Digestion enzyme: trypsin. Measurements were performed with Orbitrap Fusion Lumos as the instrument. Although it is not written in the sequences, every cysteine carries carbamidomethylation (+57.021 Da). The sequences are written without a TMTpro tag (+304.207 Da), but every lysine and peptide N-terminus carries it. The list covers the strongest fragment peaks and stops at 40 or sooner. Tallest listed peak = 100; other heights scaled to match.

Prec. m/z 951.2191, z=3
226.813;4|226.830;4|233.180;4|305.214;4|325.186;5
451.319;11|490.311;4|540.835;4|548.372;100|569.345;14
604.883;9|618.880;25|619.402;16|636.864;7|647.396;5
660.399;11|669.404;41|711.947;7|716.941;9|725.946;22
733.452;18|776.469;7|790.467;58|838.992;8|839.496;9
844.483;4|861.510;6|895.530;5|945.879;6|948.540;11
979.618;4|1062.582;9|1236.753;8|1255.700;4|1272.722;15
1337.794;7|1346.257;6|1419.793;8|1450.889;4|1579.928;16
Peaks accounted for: 451.319 y1, 548.372 y2, 619.402 y3, 733.452 y4, 861.510 y5, 948.540 y6, 1062.582 y7, 1272.722 y9, 636.864 y9++, 979.618 b4, 490.311 b4++, 540.835 b5++, 569.345 b6++, 1236.753 b7, 618.880 b7++, 1337.794 b8, 669.404 b8++, 1450.889 b9, 725.946 b9++, 1579.928 b10, 790.467 b10++, 838.992 b11++, 895.530 b12++, 844.483 y5-NH3, 1255.700 y9-NH3, 660.399 b8-H2O++, 716.941 b9-H2O++, 325.186 int PIN, 305.214 whole tag, 839.496 b11++ isotope
Sequences that fit:
1) GKANTGVTLEPINSQNAPK	99%
Calculated monoisotopic mass: 2850.6385 Da
Share of listed intensity explained: 88%
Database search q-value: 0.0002